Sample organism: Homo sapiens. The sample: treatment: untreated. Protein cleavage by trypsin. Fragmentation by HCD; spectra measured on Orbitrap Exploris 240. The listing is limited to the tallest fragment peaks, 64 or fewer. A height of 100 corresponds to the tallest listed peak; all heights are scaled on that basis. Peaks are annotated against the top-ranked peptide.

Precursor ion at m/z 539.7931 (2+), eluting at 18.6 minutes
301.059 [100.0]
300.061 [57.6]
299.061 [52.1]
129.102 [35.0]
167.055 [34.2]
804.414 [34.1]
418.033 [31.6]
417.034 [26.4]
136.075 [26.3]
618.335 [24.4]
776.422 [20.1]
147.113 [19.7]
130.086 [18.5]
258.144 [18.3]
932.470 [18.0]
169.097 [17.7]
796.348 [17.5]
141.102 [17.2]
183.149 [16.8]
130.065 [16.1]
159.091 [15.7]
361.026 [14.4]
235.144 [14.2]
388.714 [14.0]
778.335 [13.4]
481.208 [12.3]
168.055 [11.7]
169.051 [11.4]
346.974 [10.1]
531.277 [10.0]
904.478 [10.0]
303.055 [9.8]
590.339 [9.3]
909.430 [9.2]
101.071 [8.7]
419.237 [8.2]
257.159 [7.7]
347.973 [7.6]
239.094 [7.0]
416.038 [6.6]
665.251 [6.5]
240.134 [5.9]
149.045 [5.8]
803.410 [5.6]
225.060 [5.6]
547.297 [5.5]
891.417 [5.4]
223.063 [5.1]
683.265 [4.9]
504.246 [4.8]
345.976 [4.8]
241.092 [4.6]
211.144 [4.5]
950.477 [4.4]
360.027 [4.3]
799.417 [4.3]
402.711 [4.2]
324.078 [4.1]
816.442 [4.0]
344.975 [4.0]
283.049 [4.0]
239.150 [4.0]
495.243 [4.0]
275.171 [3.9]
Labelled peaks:
immonium Q 101.07
y1-H2O 129.10
y1-NH3 130.09
immonium Y 136.08
y1 147.11
immonium W 159.09
a2 235.14
y2-H2O 257.16
y2-NH3 258.14
y2 275.17
b6 2+ 402.71
b3 419.24
p-NH3 2+ 531.28
b4 547.30
a5 590.34
b5 618.34
a6 776.42
y6-NH3 799.42
b6 804.41
y6 816.44
a7 904.48
b7 932.47
Putative peptide: YVRQAWQK
Confidence: secure
Runners-up: none in contention
PTMs: none
Chemical formula: C50H75N15O12
Cleavages seen: 6 of 7
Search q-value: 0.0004
Taxon: Homo sapiens
Neutral mass: 1077.572 Da